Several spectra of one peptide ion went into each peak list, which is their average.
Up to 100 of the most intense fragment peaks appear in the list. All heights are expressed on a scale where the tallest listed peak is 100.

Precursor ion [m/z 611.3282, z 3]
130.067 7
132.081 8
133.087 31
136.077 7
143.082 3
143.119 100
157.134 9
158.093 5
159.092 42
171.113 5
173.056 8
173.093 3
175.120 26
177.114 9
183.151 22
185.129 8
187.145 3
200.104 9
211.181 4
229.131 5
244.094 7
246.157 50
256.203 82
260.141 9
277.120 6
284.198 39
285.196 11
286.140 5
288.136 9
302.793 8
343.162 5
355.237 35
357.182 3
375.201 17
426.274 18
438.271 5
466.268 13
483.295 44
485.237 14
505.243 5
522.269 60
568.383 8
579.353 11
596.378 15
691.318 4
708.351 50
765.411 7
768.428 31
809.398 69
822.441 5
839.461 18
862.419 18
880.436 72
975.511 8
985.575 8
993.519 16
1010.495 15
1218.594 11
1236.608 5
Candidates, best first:
* [+57.0215]-LLAAGIGDALATWFEAR | confident
Chemical formula: C84H130N22O24 | Theoretical neutral mass: 1830.9628 Da | Explained intensity: 85% | Bonds covered: 15 of 16 | Order taken from the database: G7-D8
Identified fragments: {"175.120": "y1", "246.157": "y2", "375.201": "y3", "522.269": "y4", "708.351": "y5", "809.398": "y6", "880.436": "y7", "993.519": "y8", "1236.608": "y11", "171.113": "b1", "284.198": "b2", "355.237": "b3", "426.274": "b4", "483.295": "b5", "596.378": "b6", "768.428": "b8", "839.461": "b9", "158.093": "y1-NH3", "229.131": "y2-NH3", "505.243": "y4-NH3", "691.318": "y5-NH3", "862.419": "y7-H2O", "975.511": "y8-H2O", "1218.594": "y11-H2O", "822.441": "y16-H2O++", "143.119": "a1", "256.203": "a2", "568.383": "a6", "143.082": "internal-AA", "157.134": "internal-LA-CO", "173.056": "internal-GD", "173.093": "internal-AT", "185.129": "internal-LA", "200.104": "internal-AAG", "244.094": "internal-GDA", "260.141": "internal-TW-CO", "277.120": "internal-FE", "286.140": "internal-IGD", "288.136": "internal-TW", "343.162": "internal-GIGD", "357.182": "internal-IGDA", "159.092": "imm(W)", "285.196": "b2 13C"}

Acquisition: The biological source of the sample is Escherichia coli. Dissociation method: HCD.